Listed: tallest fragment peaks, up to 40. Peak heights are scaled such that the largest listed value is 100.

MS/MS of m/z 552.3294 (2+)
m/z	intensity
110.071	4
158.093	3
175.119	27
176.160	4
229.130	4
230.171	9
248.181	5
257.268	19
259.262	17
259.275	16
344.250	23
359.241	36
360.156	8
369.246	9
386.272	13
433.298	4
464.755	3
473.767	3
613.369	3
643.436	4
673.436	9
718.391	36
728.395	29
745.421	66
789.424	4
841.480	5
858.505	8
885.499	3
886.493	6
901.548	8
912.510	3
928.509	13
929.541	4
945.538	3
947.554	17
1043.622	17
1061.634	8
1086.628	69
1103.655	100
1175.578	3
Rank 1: (tmt)-RPFDIAR
Assignment confidence: 0.98
Modifications: a TMT 6/10/11-plex tag on the N-terminus
Backbone bonds with an ion: 4 of 6
Protein: Laccase (cotA, P07788)
Residues: 434-440
What each peak is: 175.119: y1, 359.241: y3, 718.391: y6, 386.272: b1, 745.421: b4, 858.505: b5, 929.541: b6, 158.093: y1-NH3, 229.130: y2-NH3, 613.369: b3-NH3, 728.395: b4-NH3, 841.480: b5-NH3, 912.510: b6-NH3, 901.548: a6, 1103.655: prec, 360.156: int. PFD, 230.171: cleaved tag

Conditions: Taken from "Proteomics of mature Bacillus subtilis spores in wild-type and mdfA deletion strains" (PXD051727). Sample species: Bacillus subtilis PY79. Recorded for this sample: strain: PY79; material: mature spores; extract: high pH reversed-phase peptide fraction; fraction: 6. Digestion of the proteins employed trypsin. The data come from Orbitrap Fusion.